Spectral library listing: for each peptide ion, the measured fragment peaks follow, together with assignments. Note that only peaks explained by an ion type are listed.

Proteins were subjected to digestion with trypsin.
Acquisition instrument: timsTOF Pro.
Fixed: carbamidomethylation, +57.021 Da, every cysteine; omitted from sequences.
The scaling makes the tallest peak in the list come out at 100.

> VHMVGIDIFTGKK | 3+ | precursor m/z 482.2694
217.15 16 y4++
342.20 8 int IDI
433.28 58 y4
467.25 30 b4
524.26 57 b5
562.33 11 y5-H2O
580.34 100 y5
693.43 12 y6
752.38 52 b7
808.45 39 y7
Assignment confidence: very strong, 98%

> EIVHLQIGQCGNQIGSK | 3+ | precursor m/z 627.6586
291.17 12 y3
351.70 8 b6-H2O++
360.70 10 b6++
404.24 9 y4
432.21 18 y8++
445.76 12 b8++
479.26 7 b4
516.23 30 y10-NH3++
592.34 22 b5
646.35 8 y6
686.36 7 y7-NH3
702.39 57 b6-H2O
703.38 100 y7
720.40 45 b6
739.37 11 b13++
815.47 10 b7-H2O
819.92 7 y15++
833.50 27 b7
846.39 7 y8-NH3
863.41 35 y8
876.47 13 y16++
890.52 10 b8
991.46 7 y9
Assignment confidence: very strong, 99%

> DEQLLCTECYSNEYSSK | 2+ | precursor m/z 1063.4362
217.08 3 a2
303.17 7 y3-H2O
321.18 26 y3
355.24 13 int QLL
373.14 100 b3
407.16 4 int NEY
458.22 5 a4
468.21 4 b4-H2O
484.23 14 y4
486.22 83 b4
489.22 7 y8++
551.16 5 int CTEC
571.31 14 a5
595.28 7 y5-H2O
596.26 7 y5-NH3
599.31 22 b5
613.29 5 y5
727.32 21 y6
759.32 16 b6
797.33 7 y7-NH3
814.35 24 y7
941.39 21 y15++
960.39 6 y8-NH3
989.42 30 b8
1137.46 5 y9
1138.46 6 y9 M+1
1367.56 6 y11
1527.58 6 y12
Assignment confidence: very strong, 99%